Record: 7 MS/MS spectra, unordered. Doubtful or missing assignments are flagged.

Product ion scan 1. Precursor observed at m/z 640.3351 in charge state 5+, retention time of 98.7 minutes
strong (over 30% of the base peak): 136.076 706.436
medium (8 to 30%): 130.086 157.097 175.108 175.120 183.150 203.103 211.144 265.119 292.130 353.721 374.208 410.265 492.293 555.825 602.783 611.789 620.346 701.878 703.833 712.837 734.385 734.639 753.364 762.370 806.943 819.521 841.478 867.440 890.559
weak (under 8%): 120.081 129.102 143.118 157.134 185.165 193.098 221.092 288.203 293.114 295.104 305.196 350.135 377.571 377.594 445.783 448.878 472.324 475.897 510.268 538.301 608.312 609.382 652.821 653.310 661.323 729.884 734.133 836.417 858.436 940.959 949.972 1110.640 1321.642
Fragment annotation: 175.120 [y1]; 288.203 [y2]; 472.324 [y4]; 609.382 [y5]; 305.196 [y5++]; 706.436 [y6]; 353.721 [y6++]; 819.521 [y7]; 410.265 [y7++]; 890.559 [y8]; 445.783 [y8++]; 1110.640 [y10]; 555.825 [y10++]; 620.346 [y11++]; 701.878 [y12++]; 806.943 [y14++]; 538.301 [y14+++]; 203.103 [b2]; 175.108 [a2]; 129.102 [GV-CO internal]; 157.097 [GV internal]; 183.150 [PI-CO internal]; 193.098 [GY-CO internal]; 211.144 [PI internal]; 221.092 [GY internal]; 265.119 [YE-CO internal]; 292.130 [GYA internal]; 293.114 [YE internal]; 350.135 [YEG internal]; 374.208 [PIY internal]; 136.076 [imm. Y]
First choice: TTGIVMDSGDGVTHIVPIYEGYALPHAILR at M+2 - highly likely, 90%
Modifications: none; Intensity explained: 65%; Cleavages seen: 12 of 29; Species: Homo sapiens

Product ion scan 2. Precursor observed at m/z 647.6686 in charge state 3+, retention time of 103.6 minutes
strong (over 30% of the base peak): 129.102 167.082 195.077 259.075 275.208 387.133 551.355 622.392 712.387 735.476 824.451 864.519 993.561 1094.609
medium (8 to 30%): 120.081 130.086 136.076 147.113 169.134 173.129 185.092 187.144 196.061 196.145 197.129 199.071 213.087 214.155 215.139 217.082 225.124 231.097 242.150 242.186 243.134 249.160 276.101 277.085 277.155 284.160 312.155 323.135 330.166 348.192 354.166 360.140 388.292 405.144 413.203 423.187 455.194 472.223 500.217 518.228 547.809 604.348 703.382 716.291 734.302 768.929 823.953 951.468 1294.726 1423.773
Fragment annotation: 147.113 [y1]; 275.208 [y2]; 388.292 [y3]; 551.355 [y4]; 622.392 [y5]; 735.476 [y6]; 864.519 [y7]; 993.561 [y8]; 1094.609 [y9]; 547.809 [y9++]; 604.348 [y10++]; 1294.726 [y11]; 1423.773 [y12]; 712.387 [y12++]; 768.929 [y13++]; 277.085 [b2]; 405.144 [b3]; 518.228 [b4]; 734.302 [b6]; 129.102 [y1-H2O]; 130.086 [y1-NH3]; 703.382 [y12-H2O++]; 823.953 [y14-H2O++]; 824.451 [y14-NH3++]; 213.087 [b2-CH4SO]; 259.075 [b2-H2O]; 387.133 [b3-H2O]; 500.217 [b4-H2O]; 716.291 [b6-H2O]; 187.144 [LT-CO internal]; 197.129 [LT-H2O internal]; 199.071 [ES-H2O internal]; 214.155 [QI-CO internal]; 215.139 [LT internal]; 217.082 [ES internal]; 225.124 [IE-H2O internal]; 231.097 [TE internal]; 242.150 [QI internal]; 242.186 [LK internal]; 243.134 [IE internal]; 249.160 [YL-CO internal]; 276.101 [M[Oxidation]Q internal]; 277.155 [YL internal]; 312.155 [IES-H2O internal]; 330.166 [IES internal]; 348.192 [LAY internal]; 360.140 [TEE internal]; 136.076 [imm. Y]
First choice: EM[Oxidation]QIESLTEELAYLKK - almost certain, 99%
Modifications: oxidation on M2; Intensity explained: 81%; Cleavages seen: 14 of 15; Species: Homo sapiens; Peptide ends: one end was not made by the enzyme

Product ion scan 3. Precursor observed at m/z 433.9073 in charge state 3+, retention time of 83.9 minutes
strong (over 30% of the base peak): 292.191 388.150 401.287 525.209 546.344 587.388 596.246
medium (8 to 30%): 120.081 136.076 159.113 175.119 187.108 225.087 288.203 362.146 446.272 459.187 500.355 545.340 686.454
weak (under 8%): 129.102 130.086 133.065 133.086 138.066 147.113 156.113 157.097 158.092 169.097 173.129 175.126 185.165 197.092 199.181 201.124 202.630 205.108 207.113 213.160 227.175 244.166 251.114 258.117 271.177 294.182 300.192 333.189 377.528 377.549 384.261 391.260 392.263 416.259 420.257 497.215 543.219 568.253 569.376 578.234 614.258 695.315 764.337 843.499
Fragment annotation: 175.119 [y1]; 288.203 [y2]; 401.287 [y3]; 500.355 [y4]; 587.388 [y5]; 686.454 [y6]; 251.114 [b2]; 543.219 [b4]; 614.258 [b5]; 158.092 [y1-NH3]; 271.177 [y2-NH3]; 384.261 [y3-NH3]; 569.376 [y5-H2O]; 362.146 [b3-H2O]; 525.209 [b4-H2O]; 596.246 [b5-H2O]; 695.315 [b6-H2O]; 159.113 [VS-CO internal]; 169.097 [VS-H2O internal]; 185.165 [VL-CO internal]; 187.108 [VS internal]; 199.181 [LL-CO internal]; 213.160 [VL internal]; 227.175 [LL internal]; 300.192 [SVL internal]; 136.076 [imm. Y]
First choice: H[Oxidation]PEYAVSVLLR - about even, 50% or HP[Oxidation]EYAVSVLLR - less likely, 25% or something unlisted - less likely, 25%
These differ only in where the modification sits.

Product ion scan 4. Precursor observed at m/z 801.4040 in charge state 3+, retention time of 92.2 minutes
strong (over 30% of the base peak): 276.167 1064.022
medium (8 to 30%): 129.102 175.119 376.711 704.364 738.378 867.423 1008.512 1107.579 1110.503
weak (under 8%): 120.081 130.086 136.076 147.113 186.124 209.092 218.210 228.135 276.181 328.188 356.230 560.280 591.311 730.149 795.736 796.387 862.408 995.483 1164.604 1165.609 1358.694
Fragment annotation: 175.119 [y1]; 276.167 [y2]; 591.311 [y5]; 738.378 [y6]; 867.423 [y7]; 995.483 [y8]; 1110.503 [y9]; 228.135 [b2]; 1008.512 [b9]; 1107.579 [b10]; 1164.604 [b11]; 704.364 [b13++]; 1064.022 [b19++]; 795.736 [precursor-NH3+++]; 186.124 [GK internal]; 328.188 [VEV internal]; 120.081 [imm. F]; 1165.609 [b11 13C]
First choice: LNGLEN[Ammonia-loss]RVEVGKDQEFTVDTR - more likely than not, 65% or something unlisted - less likely, 35%

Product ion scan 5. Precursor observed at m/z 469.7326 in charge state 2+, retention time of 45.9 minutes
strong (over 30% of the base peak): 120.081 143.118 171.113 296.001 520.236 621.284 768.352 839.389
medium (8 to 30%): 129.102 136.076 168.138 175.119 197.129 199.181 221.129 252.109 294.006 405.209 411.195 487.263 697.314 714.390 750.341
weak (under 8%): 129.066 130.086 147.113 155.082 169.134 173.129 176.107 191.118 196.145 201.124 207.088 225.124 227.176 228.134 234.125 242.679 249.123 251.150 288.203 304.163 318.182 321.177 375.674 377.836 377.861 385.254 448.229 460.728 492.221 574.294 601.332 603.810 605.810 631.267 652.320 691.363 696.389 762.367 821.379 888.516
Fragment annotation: 175.119 [y1]; 304.163 [y2]; 405.209 [y3]; 520.236 [y4]; 621.284 [y5]; 768.352 [y6]; 839.389 [y7]; 171.113 [b2]; 318.182 [b3]; 252.109 [y4-NH3++]; 750.341 [y6-H2O]; 375.674 [y6-H2O++]; 821.379 [y7-H2O]; 411.195 [y7-H2O++]; 143.118 [a2]; 460.728 [precursor-H2O++]; 221.129 [FT-CO internal]; 249.123 [FT internal]; 120.081 [imm. F]
First choice: VAFTDTER - almost certain, 99%
Modifications: none; Intensity explained: 67%; Cleavages seen: 7 of 7; Peptide ends: one end was not made by the enzyme

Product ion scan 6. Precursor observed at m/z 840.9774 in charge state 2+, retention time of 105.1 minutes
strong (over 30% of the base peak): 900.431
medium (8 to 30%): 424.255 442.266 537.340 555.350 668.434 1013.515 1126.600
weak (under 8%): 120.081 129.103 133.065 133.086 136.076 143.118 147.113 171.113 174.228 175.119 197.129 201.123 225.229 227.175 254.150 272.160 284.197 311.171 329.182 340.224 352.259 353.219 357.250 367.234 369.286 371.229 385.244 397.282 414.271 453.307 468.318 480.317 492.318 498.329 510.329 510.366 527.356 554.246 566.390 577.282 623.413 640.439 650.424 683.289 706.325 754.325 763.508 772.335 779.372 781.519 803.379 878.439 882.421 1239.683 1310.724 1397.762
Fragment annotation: nothing assigned
First choice: not identified

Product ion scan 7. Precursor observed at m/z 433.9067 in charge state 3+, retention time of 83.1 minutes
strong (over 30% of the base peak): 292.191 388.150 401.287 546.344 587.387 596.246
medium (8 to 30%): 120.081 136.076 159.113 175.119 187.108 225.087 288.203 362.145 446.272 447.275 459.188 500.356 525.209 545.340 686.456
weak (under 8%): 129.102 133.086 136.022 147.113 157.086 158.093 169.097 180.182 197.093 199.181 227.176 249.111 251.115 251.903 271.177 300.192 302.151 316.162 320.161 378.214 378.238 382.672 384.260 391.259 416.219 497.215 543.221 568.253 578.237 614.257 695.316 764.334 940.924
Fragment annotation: 175.119 [y1]; 288.203 [y2]; 401.287 [y3]; 500.356 [y4]; 587.387 [y5]; 686.456 [y6]; 251.115 [b2]; 543.221 [b4]; 614.257 [b5]; 158.093 [y1-NH3]; 271.177 [y2-NH3]; 384.260 [y3-NH3]; 362.145 [b3-H2O]; 525.209 [b4-H2O]; 596.246 [b5-H2O]; 695.316 [b6-H2O]; 159.113 [VS-CO internal]; 169.097 [VS-H2O internal]; 187.108 [VS internal]; 199.181 [LL-CO internal]; 227.176 [LL internal]; 300.192 [SVL internal]; 136.076 [imm. Y]
First choice: H[Oxidation]PEYAVSVLLR - about even, 60% or HP[Oxidation]EYAVSVLLR - less likely, 15% or something unlisted - less likely, 25%
These differ only in where the modification sits.

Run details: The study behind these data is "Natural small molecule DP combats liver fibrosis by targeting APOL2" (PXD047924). Sample organism: Homo sapiens. The enzyme used for digestion was trypsin. Fragment spectra were generated by HCD and measured on Q Exactive.